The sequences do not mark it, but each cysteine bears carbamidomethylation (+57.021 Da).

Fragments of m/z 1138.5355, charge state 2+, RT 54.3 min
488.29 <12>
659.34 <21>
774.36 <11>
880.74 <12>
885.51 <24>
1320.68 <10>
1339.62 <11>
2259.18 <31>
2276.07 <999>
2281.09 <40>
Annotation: 659.34 b6; 774.36 b7; 885.51 y8; 1339.62 y11; 2276.07 precursor
Top hit: FPDSVIDYMCYPNSIDVLK
Match confidence: 60%
Other contenders: none found
Measured neutral mass: 2275.056 Da

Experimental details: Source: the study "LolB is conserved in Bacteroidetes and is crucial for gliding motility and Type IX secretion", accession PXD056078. Sampled organism(s): Flavobacterium johnsoniae. Digestion: trypsin. The instrument was timsTOF Pro.